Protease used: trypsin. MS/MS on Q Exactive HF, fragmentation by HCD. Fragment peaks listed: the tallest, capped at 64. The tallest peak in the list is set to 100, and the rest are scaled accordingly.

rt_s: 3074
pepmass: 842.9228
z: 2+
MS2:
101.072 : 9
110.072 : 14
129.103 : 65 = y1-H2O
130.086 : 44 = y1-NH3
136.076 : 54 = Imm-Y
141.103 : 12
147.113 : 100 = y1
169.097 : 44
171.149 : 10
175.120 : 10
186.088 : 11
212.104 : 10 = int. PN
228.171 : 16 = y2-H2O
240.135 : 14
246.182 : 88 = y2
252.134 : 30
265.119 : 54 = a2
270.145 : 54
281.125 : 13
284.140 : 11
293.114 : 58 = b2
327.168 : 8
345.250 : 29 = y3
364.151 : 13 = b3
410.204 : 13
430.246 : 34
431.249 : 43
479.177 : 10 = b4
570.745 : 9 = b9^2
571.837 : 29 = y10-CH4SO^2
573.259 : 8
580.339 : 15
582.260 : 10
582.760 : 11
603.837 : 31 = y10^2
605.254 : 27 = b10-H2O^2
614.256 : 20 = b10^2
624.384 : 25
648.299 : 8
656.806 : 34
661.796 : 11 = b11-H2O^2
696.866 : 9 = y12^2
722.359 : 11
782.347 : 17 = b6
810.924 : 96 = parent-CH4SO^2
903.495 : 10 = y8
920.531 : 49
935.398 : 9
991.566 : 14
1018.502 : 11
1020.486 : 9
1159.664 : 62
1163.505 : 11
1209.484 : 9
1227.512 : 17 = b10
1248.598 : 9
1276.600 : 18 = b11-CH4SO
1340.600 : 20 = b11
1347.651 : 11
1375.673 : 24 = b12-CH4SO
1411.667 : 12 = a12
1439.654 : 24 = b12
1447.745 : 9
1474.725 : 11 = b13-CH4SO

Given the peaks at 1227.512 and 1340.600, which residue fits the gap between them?
gap=113.088; residue=leucine or isoleucine (L/I); residue mass=113.084

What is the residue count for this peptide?
14 residues.

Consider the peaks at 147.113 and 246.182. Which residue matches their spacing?
The interval measures 99.069 and matches valine (V), residue mass 99.068.

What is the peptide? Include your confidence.
1. YEADFRPNM[+15.9949]SIVVK, probability 95%

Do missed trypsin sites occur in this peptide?
No, none.

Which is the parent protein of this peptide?
Probable receptor-like protein kinase At2g47060 (At2g47060, O80719), residues 334 to 347; number of other genes with the same peptide: 3.